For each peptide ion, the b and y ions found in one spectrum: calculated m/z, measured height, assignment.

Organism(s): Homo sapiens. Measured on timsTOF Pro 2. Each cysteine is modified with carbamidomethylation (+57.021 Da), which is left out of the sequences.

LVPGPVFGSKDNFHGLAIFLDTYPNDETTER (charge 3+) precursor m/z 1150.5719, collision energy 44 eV
1619.278   516 = y29(2+)
1444.180   416 = y25(2+)
1408.208   849 = b26(2+)
1225.533   433 = y10
1163.615   999 = b22(2+)
1124.485   166 = y9
1055.578   216 = b20(2+)
999.036   583 = b19(2+)
961.422   916 = y8
925.502   766 = b18(2+)
748.388   400 = b14(2+)
563.355   183 = b6
506.257   416 = y4

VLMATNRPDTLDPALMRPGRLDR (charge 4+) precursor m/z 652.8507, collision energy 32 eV
1509.832   285 = y13
1327.667   285 = b12
1160.125   493 = b21(2+)
1113.631   260 = y9
911.983   519 = y16(2+)
805.943   726 = y14(2+)
786.429   130 = b7
748.382   960 = b14(2+)
713.405   260 = y6
641.364   428 = y11(2+)
630.328   480 = b6
557.319   441 = y9(2+)
344.200   999 = b3
213.160   843 = b2

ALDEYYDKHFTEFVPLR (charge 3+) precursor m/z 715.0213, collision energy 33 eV
1551.795   283 = y12
1145.610   216 = y9
1036.510   441 = y16(2+)
1008.551   92 = y8
998.447   200 = b8
979.968   999 = y15(2+)
922.454   633 = y14(2+)
861.483   633 = y7
857.933   516 = y13(2+)
830.370   83 = b13(2+)
776.401   583 = y12(2+)
760.435   200 = y6
756.836   200 = b12(2+)
694.870   216 = y11(2+)
692.314   516 = b11(2+)
641.791   491 = b10(2+)
637.356   208 = y10(2+)
631.393   183 = y5
592.261   83 = b5
573.309   208 = y9(2+)
568.256   425 = b9(2+)
504.779   400 = y8(2+)
484.324   699 = y4
429.198   350 = b4
385.256   624 = y3
300.155   341 = b3

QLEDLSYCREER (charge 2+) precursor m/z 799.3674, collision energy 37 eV
1356.585   652 = y10
1294.573   204 = b10
1112.515   999 = y8
749.336   795 = y5
686.336   550 = b6
433.204   877 = y3
304.162   469 = y2
242.150   489 = b2

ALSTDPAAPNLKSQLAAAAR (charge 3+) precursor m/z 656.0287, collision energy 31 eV
1310.754   211 = y13
1239.717   163 = y12
1028.621   224 = y10
915.537   75 = y9
891.479   510 = y18(2+)
847.963   156 = y17(2+)
797.439   238 = y16(2+)
787.442   177 = y8
739.926   999 = y15(2+)
727.362   82 = b8
700.410   217 = y7
697.867   68 = b14(2+)
691.399   394 = y14(2+)
656.325   170 = b7
655.881   442 = y13(2+)
620.362   584 = y12(2+)
572.352   68 = y6
514.814   156 = y10(2+)
488.235   156 = b5
459.267   455 = y5
458.272   455 = y9(2+)
388.230   258 = y4
272.160   285 = b3